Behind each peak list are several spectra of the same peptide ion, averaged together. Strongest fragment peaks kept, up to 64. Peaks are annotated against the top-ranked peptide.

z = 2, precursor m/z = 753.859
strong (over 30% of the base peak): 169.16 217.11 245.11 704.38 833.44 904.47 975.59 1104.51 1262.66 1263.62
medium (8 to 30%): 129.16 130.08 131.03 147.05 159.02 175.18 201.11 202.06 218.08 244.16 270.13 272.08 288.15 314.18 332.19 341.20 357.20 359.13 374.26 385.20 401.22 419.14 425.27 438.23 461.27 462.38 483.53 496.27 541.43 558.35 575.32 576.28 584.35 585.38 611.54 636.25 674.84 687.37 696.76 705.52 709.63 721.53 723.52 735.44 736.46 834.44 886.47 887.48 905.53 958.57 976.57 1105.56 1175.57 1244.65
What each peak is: y1 +K 147.05, y3 +NL 374.26, y4 +S 461.27, y5 +N 575.32, y6 +E 704.38, y7 +E 833.44, y8 +A 904.47, y9 +A 975.59, y10 +E 1104.51, y11 +A 1175.57, y12 +S 1262.66, b2 +IM 245.11, b3 +S 332.19, y1-H2O 129.16, y3-NH3 357.20, y5-NH3 558.35, y6-NH3 687.37, y8-H2O 886.47, b3-H2O 314.18, b4-H2O 385.20, a2 217.11, y5 isotope 576.28, y6 isotope 705.52, y7 isotope 834.44, y8 isotope 905.53, y9 isotope 976.57, y10 isotope 1105.56, y12 isotope 1263.62
Peptide call: IMSAEAAEENSNLK - very high, 99%
Modified residues: none
Molecular formula: C61H103N17O25S
Calculated mass: 1505.7032 Da
Bonds covered: 11 of 13
Protein's organism: Zea mays
Stretches of unproven order: I1-M2, N12-L13

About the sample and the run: Sample from Zea mays. Fragment ions were generated by HCD. Expect fragment mass errors of up to 0.5 m/z.